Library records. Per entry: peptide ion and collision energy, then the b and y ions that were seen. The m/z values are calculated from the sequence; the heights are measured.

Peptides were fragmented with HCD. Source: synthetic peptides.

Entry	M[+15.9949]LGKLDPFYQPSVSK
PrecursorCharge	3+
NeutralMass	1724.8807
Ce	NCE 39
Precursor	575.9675
│ Mass │ relative abundance │ assignment │
│ 147.113 │ 11 │ y1 │
│ 234.145 │ 41 │ y2 │
│ 259.153 │ 4 │ y5++ │
│ 261.127 │ 13 │ b2 │
│ 318.148 │ 4 │ b3 │
│ 333.213 │ 15 │ y3 │
│ 337.681 │ 2 │ b6++ │
│ 386.207 │ 5 │ b7++ │
│ 420.245 │ 18 │ y4 │
│ 446.243 │ 4 │ b4 │
│ 517.298 │ 100 │ y5 │
│ 526.774 │ 2 │ y9++ │
│ 559.327 │ 5 │ b5 │
│ 645.357 │ 4 │ y6 │
│ 674.354 │ 17 │ b6 │
│ 771.407 │ 5 │ b7 │
│ 808.420 │ 15 │ y7 │
│ 918.475 │ 10 │ b8 │
│ 955.488 │ 3 │ y8 │
│ 1052.541 │ 4 │ y9 │
│ 1081.539 │ 1 │ b9 │
$$$$

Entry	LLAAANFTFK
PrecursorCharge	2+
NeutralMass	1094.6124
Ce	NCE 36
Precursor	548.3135
│ Mass │ relative abundance │ assignment │
│ 147.113 │ 12 │ y1 │
│ 227.175 │ 74 │ b2 │
│ 294.181 │ 25 │ y2 │
│ 298.213 │ 14 │ b3 │
│ 369.250 │ 1 │ b4 │
│ 395.229 │ 36 │ y3 │
│ 542.297 │ 20 │ y4 │
│ 656.340 │ 20 │ y5 │
│ 727.377 │ 32 │ y6 │
│ 798.414 │ 39 │ y7 │
│ 869.452 │ 100 │ y8 │
│ 982.536 │ 12 │ y9 │
$$$$

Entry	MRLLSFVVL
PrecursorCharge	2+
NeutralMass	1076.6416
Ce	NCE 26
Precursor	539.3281
│ Mass │ relative abundance │ assignment │
│ 132.102 │ 12 │ y1 │
│ 231.170 │ 27 │ y2 │
│ 330.239 │ 1 │ y3 │
│ 374.712 │ 2 │ b6++ │
│ 401.233 │ 1 │ b3 │
│ 424.247 │ 11 │ b7++ │
│ 473.781 │ 2 │ b8++ │
│ 514.317 │ 2 │ b4 │
│ 601.349 │ 2 │ b5 │
│ 748.417 │ 30 │ b6 │
│ 847.486 │ 100 │ b7 │
│ 946.554 │ 27 │ b8 │
$$$$

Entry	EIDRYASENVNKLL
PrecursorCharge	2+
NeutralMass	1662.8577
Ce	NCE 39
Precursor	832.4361
│ Mass │ relative abundance │ assignment │
│ 132.102 │ 3 │ y1 │
│ 245.186 │ 4 │ y2 │
│ 373.281 │ 9 │ y3 │
│ 514.262 │ 21 │ b4 │
│ 589.278 │ 5 │ b10++ │
│ 677.325 │ 6 │ b5 │
│ 748.362 │ 16 │ b6 │
│ 766.889 │ 13 │ b13++ │
│ 835.394 │ 15 │ b7 │
│ 964.437 │ 62 │ b8 │
│ 1078.480 │ 100 │ b9 │
│ 1177.548 │ 17 │ b10 │
│ 1291.591 │ 34 │ b11 │
│ 1419.686 │ 7 │ b12 │
$$$$

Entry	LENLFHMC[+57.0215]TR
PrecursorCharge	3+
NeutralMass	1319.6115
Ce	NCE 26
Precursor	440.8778
│ Mass │ relative abundance │ assignment │
│ 175.119 │ 5 │ y1 │
│ 243.134 │ 40 │ b2 │
│ 352.652 │ 40 │ y5++ │
│ 357.177 │ 20 │ b3 │
│ 426.186 │ 35 │ y6++ │
│ 436.197 │ 23 │ y3 │
│ 482.728 │ 13 │ y7++ │
│ 539.750 │ 100 │ y8++ │
│ 567.238 │ 36 │ y4 │
│ 604.271 │ 77 │ y9++ │
│ 704.297 │ 63 │ y5 │
│ 851.365 │ 38 │ y6 │
$$$$

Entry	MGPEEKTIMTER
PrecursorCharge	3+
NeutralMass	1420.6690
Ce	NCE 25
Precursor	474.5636
│ Mass │ relative abundance │ assignment │
│ 175.119 │ 3 │ y1 │
│ 189.069 │ 8 │ b2 │
│ 203.108 │ 1 │ y3++ │
│ 268.628 │ 2 │ y4++ │
│ 286.122 │ 1 │ b3 │
│ 304.162 │ 1 │ y2 │
│ 325.171 │ 1 │ y5++ │
│ 375.694 │ 1 │ y6++ │
│ 387.179 │ 1 │ b7++ │
│ 405.209 │ 11 │ y3 │
│ 415.165 │ 1 │ b4 │
│ 439.742 │ 1 │ y7++ │
│ 443.721 │ 1 │ b8++ │
│ 504.263 │ 4 │ y8++ │
│ 536.250 │ 22 │ y4 │
│ 544.207 │ 2 │ b5 │
│ 568.784 │ 4 │ y9++ │
│ 617.311 │ 36 │ y10++ │
│ 645.822 │ 100 │ y11++ │
│ 649.334 │ 6 │ y5 │
│ 672.302 │ 2 │ b6 │
│ 750.381 │ 6 │ y6 │
│ 773.350 │ 4 │ b7 │
│ 878.476 │ 2 │ y7 │
│ 886.434 │ 1 │ b8 │
│ 1007.519 │ 2 │ y8 │
│ 1136.562 │ 1 │ y9 │
$$$$

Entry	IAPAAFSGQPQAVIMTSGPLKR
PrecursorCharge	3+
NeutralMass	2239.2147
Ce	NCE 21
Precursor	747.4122
│ Mass │ relative abundance │ assignment │
│ 175.119 │ 4 │ y1 │
│ 185.128 │ 33 │ b2 │
│ 282.181 │ 9 │ b3 │
│ 353.218 │ 23 │ b4 │
│ 424.255 │ 36 │ b5 │
│ 571.324 │ 20 │ b6 │
│ 657.404 │ 5 │ y6 │
│ 658.356 │ 16 │ b7 │
│ 699.400 │ 37 │ y13++ │
│ 715.377 │ 4 │ b8 │
│ 758.452 │ 4 │ y7 │
│ 763.430 │ 7 │ y14++ │
│ 791.940 │ 68 │ y15++ │
│ 835.456 │ 80 │ y16++ │
│ 843.436 │ 8 │ b9 │
│ 889.492 │ 7 │ y8 │
│ 908.991 │ 100 │ y17++ │
│ 944.509 │ 67 │ y18++ │
│ 980.028 │ 21 │ y19++ │
│ 1028.554 │ 53 │ y20++ │
$$$$

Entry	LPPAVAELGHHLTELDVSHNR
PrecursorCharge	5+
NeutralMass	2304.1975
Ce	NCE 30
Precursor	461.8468
│ Mass │ relative abundance │ assignment │
│ 175.119 │ 8 │ y1 │
│ 211.144 │ 29 │ b2 │
│ 213.614 │ 19 │ y3++ │
│ 257.130 │ 26 │ y4++ │
│ 289.162 │ 18 │ y2 │
│ 306.664 │ 36 │ y5++ │
│ 364.178 │ 10 │ y6++ │
│ 379.234 │ 35 │ b4 │
│ 420.720 │ 28 │ y7++ │
│ 426.221 │ 42 │ y3 │
│ 440.893 │ 15 │ y11+++ │
│ 478.302 │ 31 │ b5 │
│ 485.241 │ 9 │ y8++ │
│ 486.580 │ 11 │ y12+++ │
│ 505.587 │ 25 │ y13+++ │
│ 513.253 │ 100 │ y4 │
│ 535.765 │ 14 │ y9++ │
│ 543.281 │ 51 │ y14+++ │
│ 549.340 │ 9 │ b6 │
│ 565.302 │ 25 │ b16+++ │
│ 586.296 │ 16 │ y15+++ │
│ 592.307 │ 17 │ y10++ │
│ 609.975 │ 29 │ y16+++ │
│ 612.321 │ 48 │ y5 │
│ 642.998 │ 17 │ y17+++ │
│ 660.836 │ 31 │ y11++ │
│ 666.677 │ 15 │ y18+++ │
│ 678.382 │ 9 │ b7 │
│ 727.348 │ 40 │ y6 │
│ 733.394 │ 8 │ b14++ │
│ 757.877 │ 18 │ y13++ │
│ 814.419 │ 18 │ y14++ │
│ 840.432 │ 18 │ y7 │
│ 914.458 │ 24 │ y16++ │
│ 969.475 │ 16 │ y8 │
│ 1070.522 │ 13 │ y9 │
│ 1183.607 │ 9 │ y10 │
$$$$

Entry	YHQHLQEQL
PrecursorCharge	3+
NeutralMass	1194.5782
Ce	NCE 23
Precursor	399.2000
│ Mass │ relative abundance │ assignment │
│ 132.102 │ 23 │ y1 │
│ 260.160 │ 2 │ y2 │
│ 283.627 │ 2 │ b4++ │
│ 301.130 │ 18 │ b2 │
│ 340.169 │ 4 │ b5++ │
│ 384.206 │ 1 │ y6++ │
│ 404.198 │ 71 │ b6++ │
│ 429.188 │ 3 │ b3 │
│ 468.720 │ 100 │ b7++ │
│ 532.749 │ 65 │ b8++ │
│ 566.247 │ 9 │ b4 │
│ 679.331 │ 12 │ b5 │
│ 807.390 │ 6 │ b6 │
│ 936.432 │ 8 │ b7 │
$$$$

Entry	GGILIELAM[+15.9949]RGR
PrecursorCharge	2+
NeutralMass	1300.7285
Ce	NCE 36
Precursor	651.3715
│ Mass │ relative abundance │ assignment │
│ 175.119 │ 27 │ y1 │
│ 228.134 │ 100 │ b3 │
│ 232.140 │ 15 │ y2 │
│ 341.218 │ 66 │ b4 │
│ 360.203 │ 10 │ y6++ │
│ 388.242 │ 8 │ y3 │
│ 454.302 │ 7 │ b5 │
│ 481.266 │ 6 │ y8++ │
│ 537.808 │ 3 │ y9++ │
│ 583.345 │ 11 │ b6 │
│ 719.398 │ 3 │ y6 │
│ 848.441 │ 9 │ y7 │
│ 961.525 │ 6 │ y8 │
$$$$

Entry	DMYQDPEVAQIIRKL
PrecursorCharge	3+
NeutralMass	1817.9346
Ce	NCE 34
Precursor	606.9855
│ Mass │ relative abundance │ assignment │
│ 132.102 │ 100 │ y1 │
│ 247.075 │ 26 │ b2 │
│ 260.197 │ 15 │ y2 │
│ 416.298 │ 10 │ y3 │
│ 470.819 │ 4 │ y8++ │
│ 529.382 │ 16 │ y4 │
│ 583.866 │ 83 │ y10++ │
│ 641.380 │ 25 │ y11++ │
│ 642.466 │ 18 │ y5 │
│ 705.409 │ 10 │ y12++ │
│ 770.525 │ 18 │ y6 │
│ 786.941 │ 39 │ y13++ │
│ 841.562 │ 41 │ y7 │
│ 940.630 │ 7 │ y8 │
│ 1069.673 │ 6 │ y9 │
│ 1166.726 │ 23 │ y10 │
│ 1281.753 │ 7 │ y11 │
$$$$